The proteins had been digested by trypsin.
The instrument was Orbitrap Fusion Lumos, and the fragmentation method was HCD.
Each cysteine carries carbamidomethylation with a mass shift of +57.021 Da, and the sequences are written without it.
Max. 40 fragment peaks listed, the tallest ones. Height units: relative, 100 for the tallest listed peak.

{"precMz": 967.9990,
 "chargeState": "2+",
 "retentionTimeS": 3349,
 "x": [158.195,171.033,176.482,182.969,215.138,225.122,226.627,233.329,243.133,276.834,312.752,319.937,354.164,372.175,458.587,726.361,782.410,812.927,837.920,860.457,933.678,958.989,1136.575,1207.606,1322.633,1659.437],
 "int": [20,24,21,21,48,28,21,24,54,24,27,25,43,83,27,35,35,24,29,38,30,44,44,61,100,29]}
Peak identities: 860.457 is y8 | 1136.575 is y10 +FE | 1207.606 is y11 +A | 1322.633 is y12 +D | 782.410 is y14(2+) +LK | 243.133 is b2 +EI | 372.175 is b3 +E | 837.920 is y15-H2O(2+) | 225.122 is b2-H2O | 354.164 is b3-H2O | 215.138 is a2 | 958.989 is prec-H2O(2+)
Proposed sequence: EIELKDAFENMGAQLVK
Probability correct: 0.90
Other candidates: none
Modified residues: none
Elemental formula: C85H139N21O28S
Theoretical neutral mass: 1933.9819 Da
Precursor error: +0.8 ppm
Matched intensity: 63%
Order not shown by the fragments: E1-I2, L4-K5, F8-E9, N10-K17